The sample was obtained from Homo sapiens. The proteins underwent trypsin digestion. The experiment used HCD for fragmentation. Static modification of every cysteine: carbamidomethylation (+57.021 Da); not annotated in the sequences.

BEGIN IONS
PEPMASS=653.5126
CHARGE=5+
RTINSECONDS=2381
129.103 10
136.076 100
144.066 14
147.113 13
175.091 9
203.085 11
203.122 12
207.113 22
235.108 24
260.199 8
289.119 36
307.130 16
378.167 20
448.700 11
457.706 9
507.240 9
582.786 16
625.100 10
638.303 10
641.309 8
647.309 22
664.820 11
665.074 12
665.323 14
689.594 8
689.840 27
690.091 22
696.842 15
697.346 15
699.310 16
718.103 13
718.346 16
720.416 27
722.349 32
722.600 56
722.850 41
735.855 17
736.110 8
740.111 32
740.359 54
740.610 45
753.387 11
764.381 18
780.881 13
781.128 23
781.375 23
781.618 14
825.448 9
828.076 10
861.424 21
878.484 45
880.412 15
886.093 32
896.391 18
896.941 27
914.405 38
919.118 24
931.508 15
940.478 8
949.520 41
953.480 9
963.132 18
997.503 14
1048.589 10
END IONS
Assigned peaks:
| m/z | ion |
|---|---|
| 129.103 | y1-H2O |
| 136.076 | Y immonium |
| 144.066 | b1 |
| 147.113 | y1 |
| 260.199 | y2 |
| 289.119 | b2-H2O |
| 307.130 | b2 |
| 378.167 | b3 |
| 582.786 | y10++ |
| 638.303 | y11-H2O++ |
| 647.309 | y11++ |
| 696.842 | y12++ |
| 697.346 | y12++ isotope |
| 753.387 | y13++ |
| 825.448 | y7 |
| 828.076 | y23+++ |
| 861.424 | y15++ |
| 886.093 | y25+++ |
| 896.941 | y16++ |
| 919.118 | y26+++ |
| 940.478 | y8 |
| 953.480 | y17++ |
Best hit: (ac)-TYAMVSSHSAGHSLASELVESHDGHEEIIK - 99%
Calculated mass: 3262.5201 Da
Matched intensity: 34%
Cleavages seen: 17 of 29
Source protein: Tuftelin (TUFT1, Q9NNX1)
Observed mass: 3262.527 Da
Residues the ladder does not order: H8-S13, S16-E17, S21-H22, G24-I28